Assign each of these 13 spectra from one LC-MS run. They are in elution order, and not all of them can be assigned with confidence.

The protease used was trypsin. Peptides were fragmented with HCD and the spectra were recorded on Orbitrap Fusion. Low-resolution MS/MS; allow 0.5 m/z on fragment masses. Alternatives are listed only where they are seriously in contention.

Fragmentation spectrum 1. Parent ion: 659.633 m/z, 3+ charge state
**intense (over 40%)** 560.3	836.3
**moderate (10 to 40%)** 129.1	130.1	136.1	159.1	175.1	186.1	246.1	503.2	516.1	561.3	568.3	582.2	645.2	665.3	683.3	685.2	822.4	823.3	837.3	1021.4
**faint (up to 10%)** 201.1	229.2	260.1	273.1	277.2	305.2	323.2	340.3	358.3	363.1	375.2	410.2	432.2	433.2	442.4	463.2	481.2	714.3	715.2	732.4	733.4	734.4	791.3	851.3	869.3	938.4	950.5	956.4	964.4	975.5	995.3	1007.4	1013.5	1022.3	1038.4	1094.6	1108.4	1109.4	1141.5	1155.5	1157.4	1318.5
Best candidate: unknown

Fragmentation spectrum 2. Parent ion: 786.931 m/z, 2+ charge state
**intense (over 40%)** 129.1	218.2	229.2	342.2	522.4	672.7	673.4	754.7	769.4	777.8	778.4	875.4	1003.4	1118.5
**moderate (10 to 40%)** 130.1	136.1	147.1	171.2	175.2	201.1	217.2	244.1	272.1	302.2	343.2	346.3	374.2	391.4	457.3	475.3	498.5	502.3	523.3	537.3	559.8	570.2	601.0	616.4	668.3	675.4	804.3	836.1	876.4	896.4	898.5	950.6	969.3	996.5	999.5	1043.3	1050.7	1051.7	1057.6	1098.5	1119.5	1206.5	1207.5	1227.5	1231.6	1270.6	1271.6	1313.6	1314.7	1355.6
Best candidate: IDLLDKAEAEEKAK
Estimated probability: 0.99
Other contenders: none in contention
Assignments:
mz,ion
147.1,y1
218.2,y2
346.3,y3
475.3,y4
675.4,y6
804.3,y7
875.4,y8
1003.4,y9
502.3,y9²⁺
1118.5,y10
559.8,y10²⁺
1231.6,y11
616.4,y11²⁺
672.7,y12²⁺
229.2,b2
342.2,b3
570.2,b5
769.4,b7
898.5,b8
1098.5,b10
1227.5,b11
1355.6,b12
129.1,y1-H2O
457.3,y4-H2O
201.1,a2 or y2-NH3
778.4,parent-H2O²⁺
876.4,y8 iso1
1119.5,y10 iso1

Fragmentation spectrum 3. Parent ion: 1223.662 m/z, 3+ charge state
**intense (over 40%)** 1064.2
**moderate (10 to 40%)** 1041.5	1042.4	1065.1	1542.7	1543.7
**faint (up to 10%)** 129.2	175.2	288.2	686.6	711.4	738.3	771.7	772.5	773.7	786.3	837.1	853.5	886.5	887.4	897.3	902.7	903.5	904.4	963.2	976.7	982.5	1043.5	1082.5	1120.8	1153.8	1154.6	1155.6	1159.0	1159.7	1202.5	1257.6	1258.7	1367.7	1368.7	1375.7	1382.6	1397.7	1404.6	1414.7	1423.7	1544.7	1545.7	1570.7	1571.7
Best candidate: unassigned

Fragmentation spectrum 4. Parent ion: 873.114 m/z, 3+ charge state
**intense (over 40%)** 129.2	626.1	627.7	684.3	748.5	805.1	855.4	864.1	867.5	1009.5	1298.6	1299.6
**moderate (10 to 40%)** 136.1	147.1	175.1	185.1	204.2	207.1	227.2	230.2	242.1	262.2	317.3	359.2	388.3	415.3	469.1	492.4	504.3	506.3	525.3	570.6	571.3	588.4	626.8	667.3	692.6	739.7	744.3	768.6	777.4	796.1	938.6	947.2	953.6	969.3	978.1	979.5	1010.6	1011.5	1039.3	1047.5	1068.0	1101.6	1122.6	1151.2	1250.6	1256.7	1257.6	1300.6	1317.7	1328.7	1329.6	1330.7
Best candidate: VRNNEFNHENLQLGINEAHALGK
Estimated probability: 0.99
Other contenders: none in contention
Assignments:
mz,ion
147.1,y1
204.2,y2
317.3,y3
388.3,y4
525.3,y5
1009.5,y10
1122.6,y11
1250.6,y12
626.1,y12²⁺
1068.0,y19²⁺
506.3,b8²⁺
570.6,b9²⁺
627.7,b10²⁺
684.3,b11²⁺
748.5,b12²⁺
805.1,b13²⁺
947.2,b16²⁺
1047.5,b18²⁺
1151.2,b20²⁺
744.3,b19³⁺ or y20-H2O³⁺
1011.5,b8 or b17²⁺
867.5,parent-H2O³⁺
1010.6,y10 iso1

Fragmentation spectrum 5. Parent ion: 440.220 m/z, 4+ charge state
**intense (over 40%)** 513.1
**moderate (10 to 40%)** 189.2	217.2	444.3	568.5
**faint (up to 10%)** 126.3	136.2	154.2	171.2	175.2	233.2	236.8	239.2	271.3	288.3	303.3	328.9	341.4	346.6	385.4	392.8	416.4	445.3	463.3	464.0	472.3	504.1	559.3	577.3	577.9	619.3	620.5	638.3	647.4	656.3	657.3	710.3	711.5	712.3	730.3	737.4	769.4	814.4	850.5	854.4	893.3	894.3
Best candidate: unknown

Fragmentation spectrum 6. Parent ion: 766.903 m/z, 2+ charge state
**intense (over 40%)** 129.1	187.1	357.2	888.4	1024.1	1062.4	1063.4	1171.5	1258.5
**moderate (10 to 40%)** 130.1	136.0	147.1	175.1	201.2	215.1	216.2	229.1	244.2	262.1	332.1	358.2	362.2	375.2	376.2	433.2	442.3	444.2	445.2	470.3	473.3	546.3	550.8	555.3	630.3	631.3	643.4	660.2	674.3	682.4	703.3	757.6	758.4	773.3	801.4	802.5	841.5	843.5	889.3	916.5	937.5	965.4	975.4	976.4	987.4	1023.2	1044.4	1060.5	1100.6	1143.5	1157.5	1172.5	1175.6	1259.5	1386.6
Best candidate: IDQLSSDVQTLNAK as its M+1 isotope
Estimated probability: 0.90
Other contenders: none in contention
Assignments:
mz,ion
147.1,y1
332.1,y3
445.2,y4
546.3,y5
674.3,y6
773.3,y7
888.4,y8
975.4,y9
1062.4,y10
1175.6,y11
229.1,b2
357.2,b3
470.3,b4
129.1,y1-H2O
1044.4,y10-H2O
643.4,y12-H2O²⁺
442.3,a4
201.2,a2 or y2-NH3
757.6,parent-H2O²⁺
358.2,b3 iso1
889.3,y8 iso1
976.4,y9 iso1
1063.4,y10 iso1

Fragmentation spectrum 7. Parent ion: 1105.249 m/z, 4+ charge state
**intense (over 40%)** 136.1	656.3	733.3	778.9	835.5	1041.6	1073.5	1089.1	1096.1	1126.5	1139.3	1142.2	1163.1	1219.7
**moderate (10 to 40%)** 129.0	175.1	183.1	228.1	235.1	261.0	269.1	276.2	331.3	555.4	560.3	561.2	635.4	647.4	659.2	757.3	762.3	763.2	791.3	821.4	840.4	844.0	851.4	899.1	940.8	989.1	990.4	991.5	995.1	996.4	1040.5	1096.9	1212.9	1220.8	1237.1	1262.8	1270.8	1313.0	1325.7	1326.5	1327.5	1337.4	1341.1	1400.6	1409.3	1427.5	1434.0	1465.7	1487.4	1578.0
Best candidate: MHQYRAPGEQDGDALPLGSSVDILATDDPDFTQDDQQDTR
Estimated probability: 0.90
Other contenders: none in contention
Assignments:
mz,ion
175.1,y1
276.2,y2
647.4,y5
762.3,y6
1465.7,y12
733.3,y12²⁺
899.1,y15²⁺
269.1,b2
560.3,b4
778.9,b14²⁺
835.5,b15²⁺
1163.1,b22²⁺
1219.7,b23²⁺
851.4,b24³⁺
136.1,Imm-Y

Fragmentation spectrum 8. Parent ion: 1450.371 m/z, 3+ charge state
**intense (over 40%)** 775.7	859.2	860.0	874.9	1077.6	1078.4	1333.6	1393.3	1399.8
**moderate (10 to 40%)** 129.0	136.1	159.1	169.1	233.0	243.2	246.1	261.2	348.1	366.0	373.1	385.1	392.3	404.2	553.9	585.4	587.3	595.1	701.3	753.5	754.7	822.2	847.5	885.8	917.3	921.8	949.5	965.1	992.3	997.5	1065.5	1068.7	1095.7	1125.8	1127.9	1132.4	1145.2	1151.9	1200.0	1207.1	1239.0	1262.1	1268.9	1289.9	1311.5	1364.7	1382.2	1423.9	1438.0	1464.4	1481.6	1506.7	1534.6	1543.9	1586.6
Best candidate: not identified

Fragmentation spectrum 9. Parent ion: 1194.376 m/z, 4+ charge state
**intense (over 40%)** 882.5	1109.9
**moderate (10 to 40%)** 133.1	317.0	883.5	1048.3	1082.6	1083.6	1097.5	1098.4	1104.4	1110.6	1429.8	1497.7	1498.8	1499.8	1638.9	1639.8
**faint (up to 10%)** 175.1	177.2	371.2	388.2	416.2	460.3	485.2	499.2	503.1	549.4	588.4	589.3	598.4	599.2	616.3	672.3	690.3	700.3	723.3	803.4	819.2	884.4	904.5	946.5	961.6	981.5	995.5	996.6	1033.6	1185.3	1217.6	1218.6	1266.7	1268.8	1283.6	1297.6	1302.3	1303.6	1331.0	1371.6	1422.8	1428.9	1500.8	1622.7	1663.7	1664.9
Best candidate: unassigned

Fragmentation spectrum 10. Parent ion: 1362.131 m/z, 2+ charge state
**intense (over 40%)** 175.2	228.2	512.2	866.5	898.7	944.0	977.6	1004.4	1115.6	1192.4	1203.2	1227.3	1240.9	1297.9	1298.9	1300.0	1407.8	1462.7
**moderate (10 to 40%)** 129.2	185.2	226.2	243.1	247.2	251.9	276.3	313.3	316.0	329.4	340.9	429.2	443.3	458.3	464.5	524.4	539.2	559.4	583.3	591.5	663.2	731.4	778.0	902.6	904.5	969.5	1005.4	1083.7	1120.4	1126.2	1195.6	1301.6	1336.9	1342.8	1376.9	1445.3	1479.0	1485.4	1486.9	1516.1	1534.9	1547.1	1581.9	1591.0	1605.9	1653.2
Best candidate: unidentified

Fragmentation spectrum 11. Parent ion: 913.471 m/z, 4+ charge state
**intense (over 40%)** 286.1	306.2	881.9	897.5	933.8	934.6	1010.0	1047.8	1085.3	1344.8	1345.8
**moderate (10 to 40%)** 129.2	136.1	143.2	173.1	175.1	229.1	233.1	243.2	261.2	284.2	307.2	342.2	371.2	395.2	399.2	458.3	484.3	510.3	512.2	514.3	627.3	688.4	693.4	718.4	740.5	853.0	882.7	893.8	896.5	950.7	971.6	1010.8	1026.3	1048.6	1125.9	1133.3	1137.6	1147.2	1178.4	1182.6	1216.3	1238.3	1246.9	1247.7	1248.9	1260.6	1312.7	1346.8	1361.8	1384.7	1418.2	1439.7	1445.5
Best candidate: unassigned

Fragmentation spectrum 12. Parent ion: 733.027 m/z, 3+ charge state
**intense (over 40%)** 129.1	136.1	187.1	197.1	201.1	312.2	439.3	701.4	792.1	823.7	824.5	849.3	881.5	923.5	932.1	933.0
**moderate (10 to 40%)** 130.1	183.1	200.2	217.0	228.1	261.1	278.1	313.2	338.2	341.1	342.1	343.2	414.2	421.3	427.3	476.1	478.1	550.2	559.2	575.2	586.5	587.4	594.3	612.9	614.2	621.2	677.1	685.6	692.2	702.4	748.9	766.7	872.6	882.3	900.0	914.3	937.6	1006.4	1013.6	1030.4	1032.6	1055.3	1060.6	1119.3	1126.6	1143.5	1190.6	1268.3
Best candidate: none found

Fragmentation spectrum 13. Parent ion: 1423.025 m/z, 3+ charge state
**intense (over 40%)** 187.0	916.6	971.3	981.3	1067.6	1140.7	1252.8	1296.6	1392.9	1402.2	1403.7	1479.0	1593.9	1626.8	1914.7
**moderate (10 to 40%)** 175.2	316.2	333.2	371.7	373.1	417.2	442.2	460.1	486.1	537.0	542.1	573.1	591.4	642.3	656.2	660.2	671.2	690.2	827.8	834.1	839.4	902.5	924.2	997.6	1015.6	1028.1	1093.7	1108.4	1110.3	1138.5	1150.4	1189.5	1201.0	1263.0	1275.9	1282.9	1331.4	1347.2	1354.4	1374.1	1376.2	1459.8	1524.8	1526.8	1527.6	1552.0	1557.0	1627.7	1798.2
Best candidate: no confident match